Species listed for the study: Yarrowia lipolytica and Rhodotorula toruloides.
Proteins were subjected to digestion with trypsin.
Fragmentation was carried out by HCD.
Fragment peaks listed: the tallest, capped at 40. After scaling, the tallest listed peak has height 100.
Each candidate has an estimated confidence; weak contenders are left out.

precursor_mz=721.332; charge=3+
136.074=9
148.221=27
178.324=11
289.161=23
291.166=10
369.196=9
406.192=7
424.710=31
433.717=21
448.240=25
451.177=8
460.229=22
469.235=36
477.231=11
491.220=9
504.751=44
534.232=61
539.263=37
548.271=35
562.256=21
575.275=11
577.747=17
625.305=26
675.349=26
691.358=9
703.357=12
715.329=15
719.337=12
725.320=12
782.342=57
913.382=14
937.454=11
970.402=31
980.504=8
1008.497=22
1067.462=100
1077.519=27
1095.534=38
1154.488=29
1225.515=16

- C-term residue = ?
  Arginine (R).

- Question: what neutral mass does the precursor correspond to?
  The value is 2160.974 Da, the product of (m/z − 1.00728) and 3.

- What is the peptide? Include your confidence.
  RPGHPGYTAASPGMGYASDGGR - 99%

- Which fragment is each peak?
  136.074 → Imm-Y
289.161 → y3
424.710 → b8-H2O(2+)
433.717 → b8(2+)
448.240 → b4
460.229 → b9-H2O(2+)
469.235 → b9(2+)
491.220 → y5
504.751 → b10(2+)
534.232 → y11(2+)
539.263 → b11-H2O(2+)
548.271 → b11(2+)
562.256 → y6
577.747 → y12(2+)
625.305 → b13(2+)
715.329 → parent-H2O(3+)
719.337 → b15(2+)
725.320 → y7
782.342 → y8
913.382 → y9
937.454 → b9
970.402 → y10
980.504 → a10
1008.497 → b10
1067.462 → y11
1077.519 → b11-H2O
1095.534 → b11
1154.488 → y12
1225.515 → y13

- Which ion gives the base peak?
  The annotation at m/z 1067.462 is y11, which stands for the last 11 residues (PGMGYASDGGR), charge 1+.

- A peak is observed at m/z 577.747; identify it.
  Identity of m/z 577.747: y12(2+) - the last 12 residues (SPGMGYASDGGR), charge 2+.

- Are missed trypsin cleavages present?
  No.

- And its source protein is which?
  BY PROTMAP: gi|342319718|gb|EGU11665.1| DnaJ domain containing protein [Rhodotorula glutinis ATCC 204091] (FGENESH: predicted gene_6.372, A0A0K3CCW0, Rhodotorula toruloides), residues 126 to 147.